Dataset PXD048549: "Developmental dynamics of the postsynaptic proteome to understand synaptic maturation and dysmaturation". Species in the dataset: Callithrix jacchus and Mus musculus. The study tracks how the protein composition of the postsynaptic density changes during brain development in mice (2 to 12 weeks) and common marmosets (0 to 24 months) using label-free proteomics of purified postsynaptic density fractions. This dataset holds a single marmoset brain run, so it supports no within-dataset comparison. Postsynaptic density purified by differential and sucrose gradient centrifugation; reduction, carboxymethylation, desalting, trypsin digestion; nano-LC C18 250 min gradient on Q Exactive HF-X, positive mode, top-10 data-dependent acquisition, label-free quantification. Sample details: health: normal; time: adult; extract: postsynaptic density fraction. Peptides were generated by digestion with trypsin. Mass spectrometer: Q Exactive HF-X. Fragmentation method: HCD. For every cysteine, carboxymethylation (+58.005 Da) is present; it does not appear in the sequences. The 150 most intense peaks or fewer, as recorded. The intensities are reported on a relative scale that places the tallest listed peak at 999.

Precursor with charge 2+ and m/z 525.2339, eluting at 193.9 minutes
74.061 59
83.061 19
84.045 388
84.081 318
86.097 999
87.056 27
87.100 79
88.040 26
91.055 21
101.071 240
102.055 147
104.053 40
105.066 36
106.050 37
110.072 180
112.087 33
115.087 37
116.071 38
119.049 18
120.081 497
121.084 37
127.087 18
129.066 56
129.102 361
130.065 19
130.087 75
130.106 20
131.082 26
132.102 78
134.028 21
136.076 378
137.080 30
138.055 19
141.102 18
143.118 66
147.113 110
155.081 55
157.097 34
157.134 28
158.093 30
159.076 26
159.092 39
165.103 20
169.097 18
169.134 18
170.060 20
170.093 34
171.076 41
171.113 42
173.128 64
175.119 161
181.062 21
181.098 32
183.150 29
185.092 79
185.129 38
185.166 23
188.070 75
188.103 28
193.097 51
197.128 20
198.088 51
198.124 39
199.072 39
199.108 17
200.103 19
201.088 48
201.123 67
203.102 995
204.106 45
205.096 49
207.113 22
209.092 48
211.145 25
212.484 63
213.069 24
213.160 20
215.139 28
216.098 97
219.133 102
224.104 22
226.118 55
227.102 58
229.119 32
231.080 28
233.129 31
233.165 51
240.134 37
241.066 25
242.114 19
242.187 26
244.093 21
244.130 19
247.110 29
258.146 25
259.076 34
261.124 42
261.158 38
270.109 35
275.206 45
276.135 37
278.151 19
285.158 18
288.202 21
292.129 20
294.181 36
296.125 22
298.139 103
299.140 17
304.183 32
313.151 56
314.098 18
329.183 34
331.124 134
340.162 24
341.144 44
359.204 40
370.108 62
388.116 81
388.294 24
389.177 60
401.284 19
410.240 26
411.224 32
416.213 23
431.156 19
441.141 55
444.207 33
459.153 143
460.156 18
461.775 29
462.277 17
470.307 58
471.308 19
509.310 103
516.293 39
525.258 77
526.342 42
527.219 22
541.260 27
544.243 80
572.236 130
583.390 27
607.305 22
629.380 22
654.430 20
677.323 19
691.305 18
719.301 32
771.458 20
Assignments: imm L/I = 86.097, y2 = 203.102, imm F = 120.081, imm E-H2O = 84.045, imm Q = 101.071, imm E = 102.055, b4 = 459.153, b5 = 572.236, internal PEA = 298.139, b3 = 388.116, a5 = 544.243, y2-H2O = 185.092, imm L/I M+1 = 87.100, b3-H2O = 370.108, y3-H2O = 313.151, b4-H2O = 441.141, y2 M+1 = 204.106, imm F M+1 = 121.084, y1 = 106.050, b2 = 259.076, b6 = 719.301, internal PEAL = 411.224, a2 = 231.080, y1-H2O = 88.040, b2-H2O = 241.066, a1 = 134.028, a4 = 431.156, b4 M+1 = 460.156, a6 = 691.305, internal PEA M+1 = 299.140
Top hit: CPEALFQPS (50%); CPEAIFQPS (50%)